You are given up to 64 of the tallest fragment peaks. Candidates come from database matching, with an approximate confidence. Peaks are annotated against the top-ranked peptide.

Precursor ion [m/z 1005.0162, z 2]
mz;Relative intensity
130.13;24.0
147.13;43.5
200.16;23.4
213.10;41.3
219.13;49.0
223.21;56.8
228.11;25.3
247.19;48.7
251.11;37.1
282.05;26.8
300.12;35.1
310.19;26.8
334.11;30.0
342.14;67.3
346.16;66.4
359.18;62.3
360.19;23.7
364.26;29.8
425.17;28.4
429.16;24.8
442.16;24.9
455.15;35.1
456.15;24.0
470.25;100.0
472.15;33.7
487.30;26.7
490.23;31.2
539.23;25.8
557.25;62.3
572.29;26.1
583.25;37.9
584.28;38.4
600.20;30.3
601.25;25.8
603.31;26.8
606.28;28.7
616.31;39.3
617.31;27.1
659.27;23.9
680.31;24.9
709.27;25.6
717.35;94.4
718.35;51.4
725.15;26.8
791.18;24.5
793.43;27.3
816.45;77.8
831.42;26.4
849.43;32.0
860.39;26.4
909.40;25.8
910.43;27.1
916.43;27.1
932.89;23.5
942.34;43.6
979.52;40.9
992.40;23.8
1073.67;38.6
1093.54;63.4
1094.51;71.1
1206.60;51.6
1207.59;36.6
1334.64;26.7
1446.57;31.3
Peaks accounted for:
mz,ion
147.13,y1+ +K
359.18,y3+ +LV
487.30,y4+ +Q
616.31,y5+ +E
717.35,y6+ +T
816.45,y7+ +V
979.52,y8+ +Y
490.23,y8++
1093.54,y9+ +N
1206.60,y10+ +L
1334.64,y11+ +Q
247.19,b2+ +VF
334.11,b3+ +S
916.43,b8+
130.13,y1-NH3+
228.11,y2-H2O+
219.13,a2+
718.35,y6+ 13C
1207.59,y10+ 13C
Match: VFSPDEQLNYVTEQLVK, very strong, 99%
Formula: C91H141N21O30 | Calculated monoisotopic mass: 2008.0153 Da | Matched intensity: 35% | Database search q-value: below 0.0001 | Taxon: Trichodesmium erythraeum | Stretches of unproven order: V1-F2, P4-E6, L15-V16

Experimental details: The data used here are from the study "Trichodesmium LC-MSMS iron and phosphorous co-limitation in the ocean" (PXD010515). Taxon: Trichodesmium erythraeum IMS101. Experimental condition: strain: IMS101. The protease used was trypsin. The measurements were made on Orbitrap Fusion. MS2 resolution: low (0.5 m/z tolerance).